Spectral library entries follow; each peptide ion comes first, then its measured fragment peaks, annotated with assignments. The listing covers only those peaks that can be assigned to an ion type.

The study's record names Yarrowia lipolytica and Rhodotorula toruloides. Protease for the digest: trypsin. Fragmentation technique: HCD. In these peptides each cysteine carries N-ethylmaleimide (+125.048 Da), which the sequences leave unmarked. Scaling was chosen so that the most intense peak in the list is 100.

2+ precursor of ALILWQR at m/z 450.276
157.133 58 a2
159.091 2 W immonium
175.118 8 y1
185.128 35 b2
199.180 16 internal LI-CO
227.175 7 internal LI
298.212 18 b3
300.173 2 internal LW
301.674 2 y4²⁺
303.177 7 y2
315.144 1 internal WQ
358.215 5 y5²⁺
411.298 1 b4
472.229 3 y3-NH3
489.257 67 y3
585.315 3 y4-NH3
602.341 100 y4
698.401 2 y5-NH3
715.425 96 y5
828.512 3 y6
Assignment confidence: very high

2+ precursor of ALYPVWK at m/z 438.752
129.101 5 y1-H2O
130.085 4 y1-NH3
136.075 80 Y immonium
147.112 9 y1
157.133 96 a2
159.091 6 W immonium
169.132 4 internal PV-CO
185.128 30 b2
197.127 15 internal PV
233.127 3 internal YP-CO
249.158 7 internal LY-CO
261.122 6 internal YP
265.159 9 y4²⁺
277.154 2 internal LY
286.155 2 internal VW
315.181 3 y2-H2O
316.165 6 y2-NH3
333.192 53 y2
346.691 19 y5²⁺
348.192 2 b3
360.191 8 internal YPV
383.208 9 internal PVW
432.260 9 y3
511.301 2 y4-H2O
529.313 94 y4
546.272 8 internal YPVW
692.376 100 y5
805.457 6 y6
Assignment confidence: very high

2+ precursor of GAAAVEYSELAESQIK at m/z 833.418
136.077 6 Y immonium
147.113 8 y1
200.103 30 b3
243.146 15 a4
260.201 6 y2
271.141 45 b4
342.214 19 a5
370.209 17 b5
475.289 22 y4
499.251 10 b6
604.337 13 y5
662.307 9 b7
675.369 20 y6
788.452 12 y7
917.494 19 y8
1004.528 64 y9
1167.594 65 y10
1278.622 16 y11-H2O
1296.635 100 y11
1395.705 40 y12
Assignment confidence: very high

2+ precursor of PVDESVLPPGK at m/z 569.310
129.101 7 y1-H2O
147.112 9 y1
169.133 47 a2
187.107 4 y2-NH3
197.128 21 b2
301.186 12 y3
312.155 16 b3
380.227 4 y4-H2O
398.239 100 y4
441.197 13 b4
511.324 9 y5
528.231 6 b5
560.299 16 precursor-H2O²⁺
609.287 12 b6-H2O
627.302 9 b6
697.425 10 y7
722.367 4 b7-H2O
740.383 15 b7
826.468 8 y8
941.490 57 y9
1040.566 15 y10
Assignment confidence: very high

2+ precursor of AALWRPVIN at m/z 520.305
115.085 20 a2
133.060 58 y1
143.080 20 b2
159.090 39 W immonium
197.127 7 internal PV
229.117 73 y2-NH3
246.144 40 y2
256.165 8 b3
300.169 5 internal LW
310.212 7 internal PVI
440.755 7 y7-NH3²⁺
442.263 10 y4
449.268 15 y7²⁺
456.272 6 internal LWR
598.359 51 y5
766.466 9 a7
767.420 14 y6-NH3
784.444 100 y6
794.466 41 b7
879.551 13 a8
897.528 41 y7
907.548 64 b8
Assignment confidence: very high

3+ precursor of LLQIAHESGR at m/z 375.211
110.070 20 H immonium
158.091 4 y1-NH3
175.118 17 y1
181.107 4 internal AH-CO
199.179 60 a2
209.102 10 internal AH
214.154 24 internal LQ-CO
227.174 8 b2
232.140 3 y2
242.149 35 internal LQ
267.108 5 internal HE
293.139 51 y5²⁺
319.171 29 y3
328.658 30 y6²⁺
338.146 5 internal AHE
355.233 6 b3
385.200 16 y7²⁺
430.204 5 y4-H2O
440.224 63 y8-H2O²⁺
440.716 76 y8-NH3²⁺
448.214 52 y4
449.229 13 y8²⁺
505.772 23 y9²⁺
568.249 3 y5-NH3
585.273 44 y5
639.286 4 y6-NH3
656.309 100 y6
769.393 38 y7
Assignment confidence: very high